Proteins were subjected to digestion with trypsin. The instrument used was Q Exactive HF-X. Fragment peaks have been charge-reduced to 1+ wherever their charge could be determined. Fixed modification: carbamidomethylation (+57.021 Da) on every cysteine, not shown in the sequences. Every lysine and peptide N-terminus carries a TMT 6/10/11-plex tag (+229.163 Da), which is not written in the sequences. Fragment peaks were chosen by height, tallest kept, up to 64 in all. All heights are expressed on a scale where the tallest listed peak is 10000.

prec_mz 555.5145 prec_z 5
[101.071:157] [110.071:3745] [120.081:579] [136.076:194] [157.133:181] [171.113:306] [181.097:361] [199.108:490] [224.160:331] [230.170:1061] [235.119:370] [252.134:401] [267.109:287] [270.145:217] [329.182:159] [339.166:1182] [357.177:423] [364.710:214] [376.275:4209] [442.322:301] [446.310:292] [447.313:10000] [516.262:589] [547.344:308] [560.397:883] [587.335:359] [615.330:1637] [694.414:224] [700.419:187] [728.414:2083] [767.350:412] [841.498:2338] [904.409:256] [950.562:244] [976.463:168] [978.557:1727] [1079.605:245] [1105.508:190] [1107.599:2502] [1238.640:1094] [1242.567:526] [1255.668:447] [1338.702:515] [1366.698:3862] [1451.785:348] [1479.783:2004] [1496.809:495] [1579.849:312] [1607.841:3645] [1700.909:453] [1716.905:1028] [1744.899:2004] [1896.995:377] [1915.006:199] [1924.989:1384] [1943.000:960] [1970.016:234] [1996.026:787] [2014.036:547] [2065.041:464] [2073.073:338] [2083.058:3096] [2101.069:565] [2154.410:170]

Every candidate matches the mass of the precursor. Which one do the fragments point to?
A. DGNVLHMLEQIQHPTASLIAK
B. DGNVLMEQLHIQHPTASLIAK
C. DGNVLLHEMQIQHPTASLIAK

Option C.

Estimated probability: 99%
Labelled peaks: y(1) +K (376.28); y(2) +A (447.31); y(2)++ (224.16); y(3) +I (560.40); b(3) +DGN (516.26); b(4) +V (615.33); b(5) +L (728.41); b(6) +L (841.50); b(7) +H (978.56); b(8) +E (1107.60); b(9) +M (1238.64); b(10) +Q (1366.70); b(11) +I (1479.78); b(12) +Q (1607.84); b(13) +H (1744.90); b(15) +PT (1943.00); b(16) +A (2014.04); b(17) +S (2101.07); b(15)-H2O (1924.99); b(16)-H2O (1996.03); b(17)-H2O (2083.06); a(4) (587.34); a(5) (700.42); a(7) (950.56); a(8) (1079.61); a(10) (1338.70); a(11) (1451.79); a(12) (1579.85); a(13) (1716.91); a(15) (1915.01); a(17) (2073.07); internal-PT-CO (171.11); internal-PT-H2O (181.10); internal-PT (199.11); internal-HP (235.12); internal-PTA-H2O (252.13); internal-HE (267.11); internal-PTA (270.15); internal-PTAS (357.18); imm Q (101.07); imm H (110.07); whole tag (230.17)